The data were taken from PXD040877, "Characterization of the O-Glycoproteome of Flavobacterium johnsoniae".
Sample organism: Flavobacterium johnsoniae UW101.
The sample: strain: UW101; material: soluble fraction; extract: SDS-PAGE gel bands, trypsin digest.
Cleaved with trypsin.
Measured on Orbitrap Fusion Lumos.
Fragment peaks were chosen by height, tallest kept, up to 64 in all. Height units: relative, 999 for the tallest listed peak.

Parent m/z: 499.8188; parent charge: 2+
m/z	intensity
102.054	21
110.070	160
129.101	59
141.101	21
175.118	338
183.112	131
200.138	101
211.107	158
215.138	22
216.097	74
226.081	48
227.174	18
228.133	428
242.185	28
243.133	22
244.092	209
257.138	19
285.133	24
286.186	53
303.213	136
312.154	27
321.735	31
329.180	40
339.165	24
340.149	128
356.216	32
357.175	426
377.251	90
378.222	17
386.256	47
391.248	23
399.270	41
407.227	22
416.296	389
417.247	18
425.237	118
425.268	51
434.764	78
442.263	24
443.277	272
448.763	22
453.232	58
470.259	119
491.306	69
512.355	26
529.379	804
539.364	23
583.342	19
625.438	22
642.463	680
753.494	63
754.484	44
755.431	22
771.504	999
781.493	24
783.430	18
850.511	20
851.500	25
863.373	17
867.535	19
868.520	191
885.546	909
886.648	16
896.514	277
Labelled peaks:
- y6, 771.504
- y7, 885.546
- y4, 529.379
- y5, 642.463
- b2, 228.133
- b3, 357.175
- y3, 416.296
- y1, 175.118
- y7++, 443.277
- internal-NE, 244.092
- y7-NH3, 868.520
- b2-NH3, 211.107
- y2, 303.213
- b3-NH3, 340.149
- b4, 470.259
- a2, 200.138
- y6-H2O++, 377.251
- y7-NH3++, 434.764
- internal-NE-CO, 216.097
- precursor-NH3++, 491.306
- y6-H2O, 753.494
- b4-NH3, 453.232
- y2-NH3, 286.186
- internal-NE-H2O, 226.081
- y6++, 386.256
- y6-NH3, 754.484
- y3-NH3, 399.270
- a3, 329.180
- internal-ELI, 356.216
- y5++, 321.735
- internal-IK, 242.185
- y4-NH3, 512.355
- b3-H2O, 339.165
- a4, 442.263
- y5-NH3, 625.438
- internal-EL, 243.133
- internal-EL-CO, 215.138
- imm E, 102.054
- y7-H2O, 867.535
- b5, 583.342
- internal-LI, 227.174
Potential peptides: {"INELIIKR": "near certain, 99%"}
PTMs: none | Molecular formula: C45H83N13O12 | Calculated mass: 997.6284 Da | Error: -5.4 ppm | Bonds covered: 7 of 7 | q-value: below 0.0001 | Source protein: DEAD/DEAH box helicase domain protein (Fjoh_3576, A5FDX5) | Residues: 832-839